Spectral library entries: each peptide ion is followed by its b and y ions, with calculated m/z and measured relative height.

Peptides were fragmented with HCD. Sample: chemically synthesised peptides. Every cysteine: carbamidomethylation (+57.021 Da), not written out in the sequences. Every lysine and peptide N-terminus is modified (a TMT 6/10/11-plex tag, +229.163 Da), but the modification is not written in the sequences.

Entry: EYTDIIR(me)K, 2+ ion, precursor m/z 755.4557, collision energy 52
738.351 999 b4
359.213 679 b1
376.276 509 y1
522.276 210 b2
623.324 100 b3
851.435 60 b5
772.561 50 y4
964.519 30 b6
546.393 20 y2

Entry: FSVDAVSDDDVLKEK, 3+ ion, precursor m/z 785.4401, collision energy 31
537.868 999 y5++
595.381 679 y6++
838.977 619 y11++
678.366 569 b4
652.895 529 y7++
990.022 500 b14++
1280.584 420 b10
989.541 400 y14++
753.924 260 y9++
376.276 240 y1
848.472 240 b6
1050.531 240 b8
1165.557 240 b9
896.491 220 y12++
377.239 210 b1
749.403 210 b5
505.318 190 y2
488.334 180 y4++
925.501 170 b13++
862.576 140 y3
464.271 120 b2
563.339 120 b3
431.792 110 y3++
946.025 110 y13++
975.660 110 y4
803.459 90 y10++
710.408 60 y8++
1379.653 60 b11
1506.842 60 y9
935.504 50 b7
1074.729 40 y5
1304.783 30 y7
1492.737 30 b12
1189.756 20 y6
1419.810 20 y8
1605.910 10 y10

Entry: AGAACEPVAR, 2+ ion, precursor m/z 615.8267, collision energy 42
442.277 999 y4
175.119 959 y1
789.376 879 b6
500.303 450 b4
660.334 450 b5
429.266 300 b3
301.207 250 b1
930.446 240 y9
358.229 190 b2
246.156 130 y2
802.388 120 y7
886.429 100 b7
571.320 90 y5
985.497 90 b8
731.350 60 y6
873.425 60 y8

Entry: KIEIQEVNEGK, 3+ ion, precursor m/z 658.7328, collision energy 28
600.374 999 b6++
676.383 709 y4
649.908 689 b7++
433.297 470 y2
535.852 450 b5++
415.281 440 b3++
562.340 250 y3
706.929 240 b8++
471.823 220 b4++
775.451 210 y5
771.451 200 b9++
904.494 130 y6
376.276 90 y1
350.760 70 b2++
829.555 50 b3
1032.552 50 y7
294.218 40 b1++
942.639 40 b4
1199.740 40 b6
799.961 30 b10++
1070.697 30 b5
1145.636 30 y8
338.695 20 y4++
388.229 10 y5++
516.780 10 y7++